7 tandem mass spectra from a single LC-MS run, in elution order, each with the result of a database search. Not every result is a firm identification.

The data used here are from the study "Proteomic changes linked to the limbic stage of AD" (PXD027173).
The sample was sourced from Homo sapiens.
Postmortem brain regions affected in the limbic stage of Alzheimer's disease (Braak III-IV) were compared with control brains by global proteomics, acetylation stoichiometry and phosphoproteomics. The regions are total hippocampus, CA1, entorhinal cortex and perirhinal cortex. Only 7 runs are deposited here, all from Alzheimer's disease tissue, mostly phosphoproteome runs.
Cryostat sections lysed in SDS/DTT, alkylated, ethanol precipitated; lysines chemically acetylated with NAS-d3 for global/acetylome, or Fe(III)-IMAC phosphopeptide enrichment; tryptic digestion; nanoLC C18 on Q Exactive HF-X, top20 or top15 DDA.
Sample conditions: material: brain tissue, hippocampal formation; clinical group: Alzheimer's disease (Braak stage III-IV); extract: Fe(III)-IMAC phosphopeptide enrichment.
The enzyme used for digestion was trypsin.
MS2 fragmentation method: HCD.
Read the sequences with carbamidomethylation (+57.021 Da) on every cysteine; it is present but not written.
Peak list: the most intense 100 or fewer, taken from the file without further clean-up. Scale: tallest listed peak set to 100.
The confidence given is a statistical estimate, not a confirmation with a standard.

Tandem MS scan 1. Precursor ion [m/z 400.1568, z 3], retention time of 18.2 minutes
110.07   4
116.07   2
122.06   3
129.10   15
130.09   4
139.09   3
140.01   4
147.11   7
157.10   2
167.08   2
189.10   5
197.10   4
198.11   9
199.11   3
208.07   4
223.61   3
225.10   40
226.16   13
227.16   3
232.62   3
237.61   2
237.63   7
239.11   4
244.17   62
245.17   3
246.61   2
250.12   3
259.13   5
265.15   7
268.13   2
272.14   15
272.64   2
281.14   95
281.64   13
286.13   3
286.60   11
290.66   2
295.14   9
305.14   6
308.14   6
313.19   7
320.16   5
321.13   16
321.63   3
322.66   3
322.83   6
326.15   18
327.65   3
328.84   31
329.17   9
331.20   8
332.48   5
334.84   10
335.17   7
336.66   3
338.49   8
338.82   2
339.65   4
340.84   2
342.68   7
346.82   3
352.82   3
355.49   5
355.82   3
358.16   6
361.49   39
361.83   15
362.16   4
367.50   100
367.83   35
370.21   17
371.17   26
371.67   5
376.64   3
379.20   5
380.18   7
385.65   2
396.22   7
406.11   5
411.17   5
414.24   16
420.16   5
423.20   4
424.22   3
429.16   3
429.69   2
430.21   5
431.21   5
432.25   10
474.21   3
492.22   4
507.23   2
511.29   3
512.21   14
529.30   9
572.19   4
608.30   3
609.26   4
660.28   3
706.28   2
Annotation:
ion	m/z
y1 +K	147.11
y2 +P	244.17
y3 +S[+79.9663]	411.17
y4 +T	512.21
y5 +P	609.26
y5++	305.14
b2 +SH	225.10
b3 +T	326.15
b4 +P	423.20
y1-H2O	129.10
y1-NH3	130.09
y2-H2O	226.16
y3-H3PO4	313.19
y3-H3PO4++	157.10
y4-H3PO4	414.24
y5-H3PO4	511.29
y6-H3PO4++	339.65
y9-H3PO4++	507.23
b3-H2O	308.14
b5-H3PO4	492.22
b5-H2O	572.19
b5-H3PO4++	246.61
b5-H2O++	286.60
b6-H3PO4++	295.14
b7-H2O++	385.65
b8-H3PO4++	429.16
a2	197.10
precursor-H3PO4+++	367.50
internal TP	199.11
internal HT	239.11
imm. H	110.07
y2-H2O iso1	227.16
y2 iso1	245.17
precursor-H3PO4+++ iso1	367.83
First choice: SHTPS[+79.9663]PTS[+79.9663]PK (highly likely); alternatively SHTPS[+79.9663]PT[+79.9663]SPK (less likely)
Elemental formula: C44H73N13O22P2
Protein's organism: Homo sapiens

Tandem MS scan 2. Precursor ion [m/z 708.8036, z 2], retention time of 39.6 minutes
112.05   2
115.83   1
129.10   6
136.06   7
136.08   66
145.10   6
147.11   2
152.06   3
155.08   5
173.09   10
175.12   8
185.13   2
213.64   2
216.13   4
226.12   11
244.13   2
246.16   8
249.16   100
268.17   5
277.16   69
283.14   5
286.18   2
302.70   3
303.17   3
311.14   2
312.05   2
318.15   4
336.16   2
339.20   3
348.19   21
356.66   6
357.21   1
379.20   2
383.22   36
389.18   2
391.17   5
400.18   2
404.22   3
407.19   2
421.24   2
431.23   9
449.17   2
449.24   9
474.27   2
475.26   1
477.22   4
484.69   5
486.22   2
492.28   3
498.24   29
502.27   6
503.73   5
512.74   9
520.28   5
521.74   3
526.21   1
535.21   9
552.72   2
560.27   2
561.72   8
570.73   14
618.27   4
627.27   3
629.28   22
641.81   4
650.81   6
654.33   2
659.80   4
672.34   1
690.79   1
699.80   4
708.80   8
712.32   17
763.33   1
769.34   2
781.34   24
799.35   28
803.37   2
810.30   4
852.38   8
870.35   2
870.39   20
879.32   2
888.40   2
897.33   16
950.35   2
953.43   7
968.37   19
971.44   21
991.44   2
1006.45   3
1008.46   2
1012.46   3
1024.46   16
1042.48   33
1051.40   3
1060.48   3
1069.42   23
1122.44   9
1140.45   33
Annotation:
ion	m/z
y1 +R	175.12
y2 +A	246.16
y3 +H	383.22
y4 +D	498.24
y5 +M	629.28
y6 +T[+79.9663]	810.30
y7 +S	897.33
y7++	449.17
y8 +A	968.37
y8++	484.69
y9 +T	1069.42
y9++	535.21
y10 +A	1140.45
y10++	570.73
y11++ +L	627.27
b2 +YL	277.16
b3 +A	348.19
b4 +T	449.24
b5 +A	520.28
y6-H3PO4	712.32
y6-H3PO4++	356.66
y7-H3PO4	799.35
y7-H2O	879.32
y7-H3PO4++	400.18
y8-H3PO4	870.39
y8-H2O	950.35
y9-H3PO4	971.44
y9-H2O	1051.40
y9-H3PO4++	486.22
y9-H2O++	526.21
y10-H3PO4	1042.48
y10-H2O	1122.44
y10-H3PO4++	521.74
y10-H2O++	561.72
y11-H2O++	618.27
b4-H2O	431.23
b5-H2O	502.27
a2	249.16
a4	421.24
a5	492.28
precursor-H2O++	699.80
precursor++	708.80
internal AT-CO	145.10
internal AT-H2O	155.08
internal AT	173.09
internal LA	185.13
internal ATA-H2O	226.12
internal ATA	244.13
internal LAT-H2O	268.17
internal LAT	286.18
internal LATA	357.21
imm. Y	136.08
First choice: YLATAST[+79.9663]MDHAR (almost certain)
Elemental formula: C56H90N17O22PS
Protein's organism: Homo sapiens

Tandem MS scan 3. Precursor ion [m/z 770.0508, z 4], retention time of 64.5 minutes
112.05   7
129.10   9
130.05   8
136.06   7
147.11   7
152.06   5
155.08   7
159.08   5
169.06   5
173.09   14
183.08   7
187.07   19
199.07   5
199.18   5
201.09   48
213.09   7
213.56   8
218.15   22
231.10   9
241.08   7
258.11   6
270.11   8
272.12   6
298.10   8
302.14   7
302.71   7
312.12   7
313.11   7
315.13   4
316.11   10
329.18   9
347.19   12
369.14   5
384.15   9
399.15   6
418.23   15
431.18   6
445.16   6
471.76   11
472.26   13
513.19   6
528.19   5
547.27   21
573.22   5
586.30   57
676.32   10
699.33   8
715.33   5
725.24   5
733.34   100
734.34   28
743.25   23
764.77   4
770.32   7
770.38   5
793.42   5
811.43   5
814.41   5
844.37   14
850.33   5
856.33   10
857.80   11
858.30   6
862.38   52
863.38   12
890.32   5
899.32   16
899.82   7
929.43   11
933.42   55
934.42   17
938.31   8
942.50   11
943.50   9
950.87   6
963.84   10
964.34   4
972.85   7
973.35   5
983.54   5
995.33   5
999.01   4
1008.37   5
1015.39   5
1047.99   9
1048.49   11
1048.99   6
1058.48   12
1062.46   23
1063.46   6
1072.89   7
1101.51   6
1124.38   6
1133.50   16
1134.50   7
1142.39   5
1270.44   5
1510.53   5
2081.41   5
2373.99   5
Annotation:
ion	m/z
y1 +K	147.11
y2 +A	218.15
y3 +E	347.19
y4 +A	418.23
y5 +E	547.27
y6 +E	676.32
y7 +G	733.34
y8 +E	862.38
y9 +A	933.42
y10 +E	1062.46
y11 +A	1133.50
b2 +EG	187.07
b10	1142.39
b11 +Q	1270.44
b13++ +EE	764.77
b15++ +GE	857.80
b17++ +TE	972.85
b18++ +A	1008.37
b19++ +E	1072.89
y1-H2O	129.10
y3-H2O	329.18
y7-H2O	715.33
y8-H2O	844.37
b2-H2O	169.06
b8-H2O	938.31
b9-H2O	995.33
b10-H2O	1124.38
b13-H2O	1510.53
b16-H2O++	899.32
b17-H2O++	963.84
a2	159.08
internal EA-CO	173.09
internal EA-H2O	183.08
internal EA	201.09
internal ET-H2O	213.09
internal ET	231.10
internal EQ	258.11
internal AEA	272.12
internal EEG-H2O	298.10
internal TEA	302.14
internal GEQ	315.13
internal EEG	316.11
internal ETEA	431.18
internal EEGE	445.16
y7 iso1	734.34
b15++ iso1	858.30
y8 iso1	863.38
b16-H2O++ iso1	899.82
y9 iso1	934.42
b17-H2O++ iso1	964.34
b17++ iso1	973.35
y10 iso1	1063.46
y11 iso1	1134.50
First choice: EGSS[+79.9663]EKEEGEQEEGETEAEAEGEEAEAK (about even); alternatively EGS[+79.9663]SEKEEGEQEEGETEAEAEGEEAEAK (about even)
Protein's organism: Homo sapiens

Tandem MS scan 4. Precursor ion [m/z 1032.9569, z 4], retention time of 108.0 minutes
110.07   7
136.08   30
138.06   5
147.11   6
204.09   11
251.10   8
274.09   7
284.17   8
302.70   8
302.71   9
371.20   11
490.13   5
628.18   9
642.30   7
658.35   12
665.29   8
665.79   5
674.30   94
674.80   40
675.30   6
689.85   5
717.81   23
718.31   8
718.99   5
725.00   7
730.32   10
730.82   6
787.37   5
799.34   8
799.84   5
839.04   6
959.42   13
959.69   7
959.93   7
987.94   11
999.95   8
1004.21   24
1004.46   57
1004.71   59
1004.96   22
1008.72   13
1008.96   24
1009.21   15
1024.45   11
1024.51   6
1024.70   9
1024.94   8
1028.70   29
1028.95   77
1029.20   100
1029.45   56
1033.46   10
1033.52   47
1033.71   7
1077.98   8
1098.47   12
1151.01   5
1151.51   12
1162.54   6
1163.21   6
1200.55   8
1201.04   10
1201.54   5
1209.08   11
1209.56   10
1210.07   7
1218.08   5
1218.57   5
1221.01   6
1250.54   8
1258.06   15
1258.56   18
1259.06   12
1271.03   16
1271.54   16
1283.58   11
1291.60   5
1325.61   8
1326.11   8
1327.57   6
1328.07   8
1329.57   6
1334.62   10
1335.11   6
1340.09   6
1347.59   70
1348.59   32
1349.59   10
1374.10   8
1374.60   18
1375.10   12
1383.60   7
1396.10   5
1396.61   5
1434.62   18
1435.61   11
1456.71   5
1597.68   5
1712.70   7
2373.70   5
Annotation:
ion	m/z
y1 +K	147.11
y2 +H	284.17
y3 +S	371.20
y6 +SSL	658.35
y11	1250.54
y12 +P	1347.59
y12++	674.30
y13 +S	1434.62
y13++	717.81
y14 +Y	1597.68
y14++	799.34
y15 +D	1712.70
y20++	1098.47
y12-CH4SO	1283.58
y12-H2O	1329.57
y12-CH4SO++	642.30
y12-H2O++	665.29
b4-H2O	490.13
b5-NH3	628.18
b14-H3PO4++	689.85
b14-NH3++	730.32
b22-NH3++	1151.01
b23-NH3++	1200.55
b24-NH3++	1258.06
precursor-NH3++++	1028.70
imm. H	110.07
imm. Y	136.08
y12-H2O++ iso1	665.79
y12++ iso1	674.80
y12++ iso2	675.30
y13++ iso1	718.31
b14-NH3++ iso1	730.82
y14++ iso1	799.84
precursor-NH3++++ iso1	1028.95
precursor-NH3++++ iso2	1029.20
precursor-NH3++++ iso3	1029.45
b22-NH3++ iso1	1151.51
b23-NH3++ iso1	1201.04
b23-NH3++ iso2	1201.54
b24-NH3++ iso1	1258.56
b24-NH3++ iso2	1259.06
y12 iso1	1348.59
y12 iso2	1349.59
y13 iso1	1435.61
First choice: QS[+79.9663]PDHPTVGAGVLHITENGPTEVDYSPSDM[+15.9949]QDSSLSHK (highly likely)
Elemental formula: C170H263N48O68PS
Protein's organism: Homo sapiens

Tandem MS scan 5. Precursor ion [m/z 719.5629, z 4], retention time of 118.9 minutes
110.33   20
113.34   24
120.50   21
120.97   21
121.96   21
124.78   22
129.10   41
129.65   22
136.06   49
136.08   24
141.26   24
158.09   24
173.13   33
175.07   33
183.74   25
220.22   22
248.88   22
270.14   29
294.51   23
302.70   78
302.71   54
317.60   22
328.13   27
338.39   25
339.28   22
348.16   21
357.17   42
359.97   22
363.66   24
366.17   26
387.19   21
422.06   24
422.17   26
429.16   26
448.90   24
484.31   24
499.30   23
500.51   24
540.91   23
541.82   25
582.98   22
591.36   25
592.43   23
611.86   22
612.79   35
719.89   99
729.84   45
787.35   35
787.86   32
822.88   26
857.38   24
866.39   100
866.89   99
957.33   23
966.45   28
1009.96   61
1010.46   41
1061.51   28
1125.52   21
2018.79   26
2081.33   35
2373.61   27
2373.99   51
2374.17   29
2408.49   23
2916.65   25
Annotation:
ion	m/z
y9	1061.51
y10++ +Y	612.79
y12++ +SF	729.84
y13++ +D	787.35
y14++ +A	822.88
y15++ +S	866.39
y17++ +SI	966.45
y18++ +S	1009.96
b2 +SS	175.07
y15-H2O++	857.38
internal ISAD	387.19
imm. Y	136.08
y13++ iso1	787.86
y15++ iso1	866.89
y18++ iso1	1010.46
First choice: SSM[+15.9949]ASS[+79.9663]PISSISADSFYADIDHHTPR (about even); alternatively SSM[+15.9949]AS[+79.9663]SPISSISADSFYADIDHHTPR (less likely)
Protein's organism: Homo sapiens

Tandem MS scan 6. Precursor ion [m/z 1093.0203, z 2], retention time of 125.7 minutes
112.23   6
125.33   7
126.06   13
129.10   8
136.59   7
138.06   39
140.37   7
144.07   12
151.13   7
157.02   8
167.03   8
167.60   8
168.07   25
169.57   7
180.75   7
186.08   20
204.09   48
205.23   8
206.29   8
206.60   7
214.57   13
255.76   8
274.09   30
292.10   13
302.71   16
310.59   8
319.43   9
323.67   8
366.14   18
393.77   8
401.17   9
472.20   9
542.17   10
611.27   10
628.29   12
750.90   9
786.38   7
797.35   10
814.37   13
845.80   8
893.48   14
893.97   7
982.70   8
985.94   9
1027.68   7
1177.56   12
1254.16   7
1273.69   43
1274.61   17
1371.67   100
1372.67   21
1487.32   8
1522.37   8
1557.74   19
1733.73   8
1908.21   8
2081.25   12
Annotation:
ion	m/z
y10	1177.56
y11 +P	1274.61
y12 +P	1371.67
y13 +W	1557.74
b4	472.20
b6 +GV	628.29
b7 +W	814.37
y1-H2O	129.10
y12-H3PO4	1273.69
b6-NH3	611.27
b7-NH3	797.35
a7	786.38
internal VDEG	401.17
y12 iso1	1372.67
First choice: QVDEGVWPPPNNLLSQS[+79.9663]PK (about even); alternatively QVDEGVWPPPNNLLS[+79.9663]QSPK (less likely)
Protein's organism: Homo sapiens

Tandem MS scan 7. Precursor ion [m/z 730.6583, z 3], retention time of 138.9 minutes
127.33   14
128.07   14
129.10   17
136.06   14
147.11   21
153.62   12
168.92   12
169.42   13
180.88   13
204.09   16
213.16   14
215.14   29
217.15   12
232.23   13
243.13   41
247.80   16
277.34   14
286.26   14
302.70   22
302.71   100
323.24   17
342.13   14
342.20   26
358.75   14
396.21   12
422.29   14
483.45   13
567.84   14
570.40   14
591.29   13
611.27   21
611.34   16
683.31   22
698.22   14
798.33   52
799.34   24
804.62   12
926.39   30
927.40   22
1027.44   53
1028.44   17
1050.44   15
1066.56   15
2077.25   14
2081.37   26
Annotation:
ion	m/z
y1 +K	147.11
y5	683.31
y6 +D	798.33
y7 +Q	926.39
y8 +T	1027.44
b2 +EL	243.13
b3 +V	342.20
b9	1050.44
y1-H2O	129.10
b6-H3PO4	611.34
a2	215.14
internal PED	342.13
y6 iso1	799.34
y7 iso1	927.40
y8 iso1	1028.44
First choice: ELVLSS[+79.9663]PEDLTQDFEEMK (more likely than not); alternatively ELVLS[+79.9663]SPEDLTQDFEEMK (less likely)
Protein's organism: Homo sapiens